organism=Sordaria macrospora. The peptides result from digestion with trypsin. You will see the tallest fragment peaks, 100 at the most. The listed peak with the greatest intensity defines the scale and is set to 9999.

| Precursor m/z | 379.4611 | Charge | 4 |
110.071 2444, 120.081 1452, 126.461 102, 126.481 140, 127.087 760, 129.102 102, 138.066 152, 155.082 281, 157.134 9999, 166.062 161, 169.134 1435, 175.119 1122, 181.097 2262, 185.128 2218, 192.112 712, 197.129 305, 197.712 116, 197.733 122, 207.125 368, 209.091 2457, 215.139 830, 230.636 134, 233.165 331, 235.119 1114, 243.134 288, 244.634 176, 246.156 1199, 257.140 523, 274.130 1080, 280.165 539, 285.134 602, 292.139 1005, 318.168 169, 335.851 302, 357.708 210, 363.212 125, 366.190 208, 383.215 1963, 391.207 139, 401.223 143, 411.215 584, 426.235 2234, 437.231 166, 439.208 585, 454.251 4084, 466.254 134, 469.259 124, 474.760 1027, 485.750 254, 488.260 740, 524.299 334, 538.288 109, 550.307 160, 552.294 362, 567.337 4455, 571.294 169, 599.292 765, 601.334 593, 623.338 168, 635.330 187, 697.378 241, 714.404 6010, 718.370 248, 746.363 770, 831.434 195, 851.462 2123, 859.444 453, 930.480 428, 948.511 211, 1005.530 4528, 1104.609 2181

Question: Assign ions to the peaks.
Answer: immonium H 110.071, immonium F 120.081, int(GP-CO) 127.087, int(GP) 155.082, a_2 157.134, int(PV-CO) 169.134, y_1 175.119, b_2 185.128, y_3++ 192.112, int(PV) 197.129, int(PH-CO) 207.125, int(IE-CO) 215.139, int(PH) 235.119, int(IE) 243.134, y_2 246.156, int(HF-CO) 257.140, int(HF) 285.134, int(GPH) 292.139, y_9+++ 335.851, y_6++ 357.708, y_3-NH3 366.190, y_3 383.215, int(VGPH) 391.207, y_7++ 426.235, y_4-NH3 437.231, int(GPHF) 439.208, y_4 454.251, y_8-NH3++ 466.254, int(HFLA) 469.259, y_8++ 474.760, int(PVGPH) 488.260, y_5-NH3 550.307, y_5 567.337, y_11++ 601.334, int(PVGPHF) 635.330, y_6-NH3 697.378, y_6 714.404, y_7 851.462, b_9-H2O 930.480, y_9 1005.530, y_10 1104.609

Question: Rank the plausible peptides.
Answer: AIEPVGPHFLAHAR
Confidence: 99%